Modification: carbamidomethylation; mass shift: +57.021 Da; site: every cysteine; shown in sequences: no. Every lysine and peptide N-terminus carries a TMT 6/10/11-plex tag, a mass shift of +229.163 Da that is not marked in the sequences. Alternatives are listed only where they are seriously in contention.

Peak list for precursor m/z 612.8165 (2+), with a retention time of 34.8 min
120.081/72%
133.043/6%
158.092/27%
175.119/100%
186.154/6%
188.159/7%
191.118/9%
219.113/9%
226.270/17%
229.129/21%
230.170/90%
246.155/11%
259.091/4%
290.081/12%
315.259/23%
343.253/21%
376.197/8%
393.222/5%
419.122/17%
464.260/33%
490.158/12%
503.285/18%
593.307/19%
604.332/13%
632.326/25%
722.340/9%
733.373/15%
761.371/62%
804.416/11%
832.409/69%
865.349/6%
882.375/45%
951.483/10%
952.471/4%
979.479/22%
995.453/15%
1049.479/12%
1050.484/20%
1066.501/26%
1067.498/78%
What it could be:
* ICEEAFAR | secure
Monoisotopic mass: 1223.6171 Da | Precursor mass error: +1.1 ppm | Intensity explained: 81% | From protein: 2-oxoglutarate dehydrogenase complex component E1 (OGDH, Q02218) | Protein positions: 565-572 | Protein's organism: Homo sapiens
Peak assignments: 120.081 (immonium F), 133.043 (immonium C(cam)), 158.092 (y1-NH3), 175.119 (y1), 191.118 (int. AF-CO), 219.113 (int. AF), 229.129 (y2-NH3), 230.170 (cleaved tag), 246.155 (y2), 259.091 (int. EE), 290.081 (int. CE), 315.259 (a1), 343.253 (b1), 376.197 (y3-NH3), 393.222 (y3), 419.122 (int. CEE), 464.260 (y4), 490.158 (int. CEEA), 503.285 (b2), 593.307 (y5), 604.332 (a3), 632.326 (b3), 722.340 (y6), 733.373 (a4), 761.371 (b4), 804.416 (a5), 832.409 (b5), 865.349 (y7-NH3), 882.375 (y7), 951.483 (a6), 979.479 (b6)

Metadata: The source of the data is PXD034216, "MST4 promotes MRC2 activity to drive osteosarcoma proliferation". The origin of the sample is Homo sapiens. Sample conditions: strain: SaOS-2; material: osteosarcoma cells; tmt mix: MST4 overexpression and empty vector control, three replicates each. Digestion was done with trypsin. Note that the data were acquired on Orbitrap Fusion with HCD fragmentation.